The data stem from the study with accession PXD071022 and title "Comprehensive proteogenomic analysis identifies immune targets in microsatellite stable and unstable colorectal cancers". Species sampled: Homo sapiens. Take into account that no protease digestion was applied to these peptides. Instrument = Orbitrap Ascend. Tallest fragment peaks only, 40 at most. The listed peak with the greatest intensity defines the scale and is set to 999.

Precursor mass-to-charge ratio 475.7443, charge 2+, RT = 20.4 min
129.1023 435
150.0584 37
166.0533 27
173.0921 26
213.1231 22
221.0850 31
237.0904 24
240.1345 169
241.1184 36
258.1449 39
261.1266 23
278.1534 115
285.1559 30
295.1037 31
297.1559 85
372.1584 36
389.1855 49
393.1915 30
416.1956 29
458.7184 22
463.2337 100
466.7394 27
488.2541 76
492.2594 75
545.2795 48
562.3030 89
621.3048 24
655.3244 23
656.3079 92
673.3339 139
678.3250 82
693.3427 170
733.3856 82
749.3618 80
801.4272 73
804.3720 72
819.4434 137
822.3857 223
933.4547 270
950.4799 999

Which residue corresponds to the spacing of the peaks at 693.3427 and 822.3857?
That is a gap of 129.0430, so it matches glutamate (E) (residue mass 129.0426).

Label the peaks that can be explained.
y1 at 150.06 | b2-18 at 240.13 | b2-17 at 241.12 | b2 at 258.14 | y2-17 at 261.13 | y2 at 278.15 | internal-VGQ at 285.16 | b3-17 at 372.16 | b3 at 389.19 | internal-MVGQ at 416.20 | y4 at 463.23 | p-18^2+ at 466.74 | b4 at 488.25 | b5 at 545.28 | y5 at 562.30 | b6-18 at 655.32 | b6-17 at 656.31 | b6 at 673.33 | y6 at 693.34 | b7 at 801.43 | y7-18 at 804.37 | y7 at 822.39 | p at 950.48

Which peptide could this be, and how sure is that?
KEMVGQKM
Confidence: almost certain

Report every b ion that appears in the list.
b2, b3, b4, b5, b6 and b7.

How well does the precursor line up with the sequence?
Referenced to the computed m/z of 475.7435, the error is +1.6 ppm.

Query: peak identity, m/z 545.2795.
At m/z 545.2795 the ion is b5, which denotes the first 5 residues (KEMVG), charge 1+.

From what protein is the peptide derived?
Phospholipase A and acyltransferase 4 (PLAAT4, Q9UL19), residues 97 to 104.